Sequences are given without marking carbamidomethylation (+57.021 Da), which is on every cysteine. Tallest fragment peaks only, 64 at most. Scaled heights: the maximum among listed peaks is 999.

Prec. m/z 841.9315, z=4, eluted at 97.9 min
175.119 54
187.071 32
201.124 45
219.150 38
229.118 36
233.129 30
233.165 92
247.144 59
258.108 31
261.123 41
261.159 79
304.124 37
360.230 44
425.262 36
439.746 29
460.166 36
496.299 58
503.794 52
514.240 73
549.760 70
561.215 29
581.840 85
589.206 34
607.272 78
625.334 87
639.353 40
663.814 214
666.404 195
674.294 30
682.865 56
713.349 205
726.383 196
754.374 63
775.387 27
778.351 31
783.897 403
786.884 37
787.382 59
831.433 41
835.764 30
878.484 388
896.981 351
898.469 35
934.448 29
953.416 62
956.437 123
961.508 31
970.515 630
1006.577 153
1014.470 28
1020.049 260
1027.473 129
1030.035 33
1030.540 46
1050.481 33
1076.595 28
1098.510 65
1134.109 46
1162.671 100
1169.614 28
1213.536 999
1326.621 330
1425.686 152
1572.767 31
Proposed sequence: PYPPAVESDAADIVFLIDSSDGVKPDGIAHIR
Confidence in the match: tentative, 55%
Not ruled out: YPPPAVESDAADIVFLIDSSDGVKPDGIAHIR (speculative, 15%)
The order of two neighbouring residues is in doubt.
Neutral mass: 3363.697 Da
Assigned peaks (best match): 175.12 [y1], 187.07 [internal-DA], 201.12 [internal-VE-28], 219.15 [internal-VF-28], 229.12 [internal-VE], 233.13 [a2], 233.17 [internal-FL-28], 247.14 [internal-VF], 258.11 [internal-DAA], 261.12 [b2], 261.16 [internal-FL], 360.23 [internal-IVF], 425.26 [y3], 439.75 [y8^2], 496.30 [y4], 503.79 [y9^2], 581.84 [y11^2], 625.33 [b6], 639.35 [y12^2], 666.40 [y6], 682.87 [y13^2], 726.38 [y14^2], 754.37 [b7], 775.39 [y15-17^2], 783.90 [y15^2], 831.43 [y16-18^2], 878.48 [y8], 896.98 [y17^2], 956.44 [b9], 961.51 [y18-18^2], 970.52 [y18^2], 1006.58 [y9], 1020.05 [y19^2], 1027.47 [b10], 1076.60 [y20^2], 1098.51 [b11], 1134.11 [y21^2], 1162.67 [y11], 1169.61 [y22^2], 1213.54 [b12], 1326.62 [b13], 1425.69 [b14], 1572.77 [b15]

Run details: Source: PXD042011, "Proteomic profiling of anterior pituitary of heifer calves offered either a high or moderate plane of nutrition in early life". Taxonomy: Bos taurus. Sample conditions: material: anterior pituitary; time: 21 weeks of age. The peptides result from digestion with trypsin. Note that the data were acquired on Q Exactive HF with HCD fragmentation.